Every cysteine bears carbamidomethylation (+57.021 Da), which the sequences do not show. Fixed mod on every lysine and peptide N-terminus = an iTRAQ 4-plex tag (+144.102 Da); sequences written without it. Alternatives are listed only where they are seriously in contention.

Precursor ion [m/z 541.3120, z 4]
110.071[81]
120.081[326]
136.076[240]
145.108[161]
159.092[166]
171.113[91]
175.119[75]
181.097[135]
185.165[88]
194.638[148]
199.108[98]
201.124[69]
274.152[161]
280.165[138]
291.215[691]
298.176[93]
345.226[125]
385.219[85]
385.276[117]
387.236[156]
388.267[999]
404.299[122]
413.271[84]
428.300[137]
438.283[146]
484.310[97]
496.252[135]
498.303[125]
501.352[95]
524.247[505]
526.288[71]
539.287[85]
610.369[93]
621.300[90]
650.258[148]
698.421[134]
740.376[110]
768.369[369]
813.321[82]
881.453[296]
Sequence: ESYPFLPTVIDGVVLPK
Estimated confidence: 0.99
Modifications: only the fixed ones; Theoretical neutral mass: 2161.2278 Da; Intensity explained: 70%; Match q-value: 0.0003; Protein match: Carboxylesterase 1D (Ces1d, Q8VCT4); Position in protein: 313-329; Taxon: Mus musculus; Residues the ladder does not order: S2-Y3, P7-V14
Assignments:
- 120.081: imm. F
- 136.076: imm. Y
- 145.108: whole tag
- 171.113: internal-PT-CO
- 181.097: internal-PT-H2O
- 194.638: y2++
- 199.108: internal-PT
- 201.124: internal-TV
- 274.152: b1
- 280.165: internal-PTV-H2O
- 291.215: y1
- 298.176: internal-PTV
- 388.267: y2
- 496.252: a3
- 501.352: y3
- 524.247: b3
- 526.288: internal-PTVID
- 621.300: b4
- 740.376: a5
- 768.369: b5
- 881.453: b6

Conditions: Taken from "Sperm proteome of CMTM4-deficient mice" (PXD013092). The sample under study is from Mus musculus. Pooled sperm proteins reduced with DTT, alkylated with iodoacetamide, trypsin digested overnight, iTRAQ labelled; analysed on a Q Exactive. Sample details: material: sperm; itraq mix: Cmtm4 knockout and wild type. Digestion enzyme: trypsin. MS used: Q Exactive.